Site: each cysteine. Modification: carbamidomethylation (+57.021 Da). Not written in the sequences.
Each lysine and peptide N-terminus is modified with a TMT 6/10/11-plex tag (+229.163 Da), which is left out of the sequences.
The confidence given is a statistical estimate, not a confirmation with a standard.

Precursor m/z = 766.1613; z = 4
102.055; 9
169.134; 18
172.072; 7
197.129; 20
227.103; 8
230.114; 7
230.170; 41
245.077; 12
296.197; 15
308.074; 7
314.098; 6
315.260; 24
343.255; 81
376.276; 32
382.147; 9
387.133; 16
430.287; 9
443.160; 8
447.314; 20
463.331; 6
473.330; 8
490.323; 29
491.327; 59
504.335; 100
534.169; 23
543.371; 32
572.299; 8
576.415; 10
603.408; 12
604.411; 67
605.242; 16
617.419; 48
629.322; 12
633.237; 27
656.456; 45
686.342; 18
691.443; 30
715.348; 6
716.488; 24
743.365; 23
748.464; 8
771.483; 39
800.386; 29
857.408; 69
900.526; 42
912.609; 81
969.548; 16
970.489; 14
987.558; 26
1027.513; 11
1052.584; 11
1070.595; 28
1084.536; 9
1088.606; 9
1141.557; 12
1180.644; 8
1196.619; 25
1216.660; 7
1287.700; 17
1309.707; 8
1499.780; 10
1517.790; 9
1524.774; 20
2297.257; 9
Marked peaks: 102.06 is imm(E) | 169.13 is internal VP-CO | 197.13 is internal VP | 227.10 is internal EP | 230.11 is internal TQ | 230.17 is whole tag | 245.08 is internal DE | 296.20 is internal VPV | 308.07 is internal CM[Oxidation] | 376.28 is y(1) | 387.13 is internal PEC | 430.29 is b(2) | 447.31 is y(2) | 504.34 is y(3) | 534.17 is internal PECM[Oxidation] | 543.37 is b(3) | 617.42 is y(4) | 633.24 is internal PECM[Oxidation]V | 656.46 is b(4) | 716.49 is y(5) | 771.48 is b(5) | 900.53 is b(6) | 912.61 is y(7) | 969.55 is b(7)-H2O | 987.56 is b(7) | 1070.60 is b(8)-H2O | 1088.61 is b(8) | 1216.66 is b(9) | 1287.70 is b(10) | 1499.78 is b(12)-H2O | 1517.79 is b(12)
Candidate: SILIDESTQATEPECM[Oxidation]VPVVLGAK - 98%
Monoisotopic mass: 3060.6129 Da
Backbone bonds with an ion: 16 of 23
From protein: Regulator of nonsense transcripts 1 (UPF1, Q92900)
Species: Homo sapiens

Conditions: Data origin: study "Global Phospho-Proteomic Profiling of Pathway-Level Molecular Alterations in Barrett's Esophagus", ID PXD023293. In terms of species, the sample is from Homo sapiens. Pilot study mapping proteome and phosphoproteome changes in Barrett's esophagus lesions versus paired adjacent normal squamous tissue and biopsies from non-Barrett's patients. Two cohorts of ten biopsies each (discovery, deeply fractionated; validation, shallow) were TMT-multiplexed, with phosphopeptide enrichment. Conditions of this sample: material: esophageal biopsy; multiplexed: Barrett's esophagus, paired adjacent normal and non-Barrett's control biopsies. Digestion: trypsin. Mass spectrometer used: Q Exactive HF-X. Peaks come from MaxQuant's processed lists, in which most multiply charged fragments are given as 1+.